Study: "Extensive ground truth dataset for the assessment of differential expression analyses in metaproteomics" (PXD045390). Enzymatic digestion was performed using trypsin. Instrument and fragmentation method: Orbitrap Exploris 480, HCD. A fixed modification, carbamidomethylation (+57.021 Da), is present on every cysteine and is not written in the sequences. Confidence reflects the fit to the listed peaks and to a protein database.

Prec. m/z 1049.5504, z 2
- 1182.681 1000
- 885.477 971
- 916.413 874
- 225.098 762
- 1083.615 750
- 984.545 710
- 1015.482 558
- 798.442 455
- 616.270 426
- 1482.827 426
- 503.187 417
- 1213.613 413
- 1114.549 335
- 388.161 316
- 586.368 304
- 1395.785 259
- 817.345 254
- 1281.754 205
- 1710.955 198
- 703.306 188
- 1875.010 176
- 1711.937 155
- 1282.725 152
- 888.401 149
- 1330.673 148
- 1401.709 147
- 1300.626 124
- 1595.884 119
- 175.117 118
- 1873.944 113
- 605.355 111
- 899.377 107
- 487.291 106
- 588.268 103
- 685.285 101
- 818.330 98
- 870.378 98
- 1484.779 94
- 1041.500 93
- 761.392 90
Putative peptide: SHYDLSNVVVVSPDVGGVVR (99%)
Modified residues: none
Molecular formula: C92H148N26O30
Monoisotopic mass: 2097.0855 Da
Precursor mass error: +0.4 ppm
Explained intensity: 84%
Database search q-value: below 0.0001
Measured neutral mass: 2097.086 Da
Residues the ladder does not order: S1-H2, P13-D14, G16-V19
Peak assignments: 1182.681 is y12+, 885.477 is y9+, 916.413 is b8+, 225.098 is b2+, 1083.615 is y11+, 984.545 is y10+, 1015.482 is b9+, 798.442 is y8+, 616.270 is b5+, 1482.827 is y15+, 503.187 is b4+, 1213.613 is b11+, 1114.549 is b10+, 388.161 is b3+, 586.368 is y6+, 1395.785 is y14+, 817.345 is b7+, 1281.754 is y13+, 1710.955 is y17+, 703.306 is b6+, 175.117 is y1+, 899.377 is b8-NH3+, 487.291 is y5+, 685.285 is b6-H2O+